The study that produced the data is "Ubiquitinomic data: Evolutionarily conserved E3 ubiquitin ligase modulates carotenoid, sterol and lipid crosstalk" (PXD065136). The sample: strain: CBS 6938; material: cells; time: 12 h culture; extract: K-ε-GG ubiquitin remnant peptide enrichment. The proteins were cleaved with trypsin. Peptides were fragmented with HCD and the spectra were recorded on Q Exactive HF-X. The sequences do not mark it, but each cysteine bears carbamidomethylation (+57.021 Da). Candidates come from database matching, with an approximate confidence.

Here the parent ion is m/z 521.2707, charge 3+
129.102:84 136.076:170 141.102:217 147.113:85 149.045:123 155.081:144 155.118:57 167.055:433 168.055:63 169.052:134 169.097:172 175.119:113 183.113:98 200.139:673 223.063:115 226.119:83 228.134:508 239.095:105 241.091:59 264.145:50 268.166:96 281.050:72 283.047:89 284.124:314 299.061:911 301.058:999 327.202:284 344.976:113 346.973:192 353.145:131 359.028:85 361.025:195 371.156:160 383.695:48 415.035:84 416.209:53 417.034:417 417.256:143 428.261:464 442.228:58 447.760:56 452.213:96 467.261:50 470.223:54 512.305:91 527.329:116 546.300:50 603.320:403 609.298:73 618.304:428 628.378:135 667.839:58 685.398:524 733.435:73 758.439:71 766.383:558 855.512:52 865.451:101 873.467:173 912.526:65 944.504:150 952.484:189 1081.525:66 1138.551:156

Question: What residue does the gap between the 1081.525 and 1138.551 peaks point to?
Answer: The gap is 57.026, which matches glycine (G), residue mass 57.021.

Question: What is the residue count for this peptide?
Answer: Length: 13 residues.

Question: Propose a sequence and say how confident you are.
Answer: NLVPGESVYGEK[+114.0429]R
Assignment confidence: 99%

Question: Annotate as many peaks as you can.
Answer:
| m/z | ion |
|---|---|
| 175.119 | y1 |
| 417.256 | y2 |
| 546.300 | y3 |
| 603.320 | y4 |
| 766.383 | y5 |
| 383.695 | y5++ |
| 865.451 | y6 |
| 952.484 | y7 |
| 1081.525 | y8 |
| 1138.551 | y9 |
| 618.304 | y10++ |
| 667.839 | y11++ |
| 228.134 | b2 |
| 327.202 | b3 |
| 609.298 | y10-H2O++ |
| 200.139 | a2 |
| 284.124 | PGE internal |
| 371.156 | PGES internal |
| 470.223 | PGESV internal |
| 136.076 | Imm-Y |

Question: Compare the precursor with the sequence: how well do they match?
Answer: +0.4 ppm, based on a calculated m/z of 521.2705.

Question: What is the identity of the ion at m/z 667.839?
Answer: m/z 667.839 represents y11++, namely the last 11 residues (VPGESVYGEKR), charge 2+.

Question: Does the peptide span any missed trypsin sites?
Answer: Count: 0.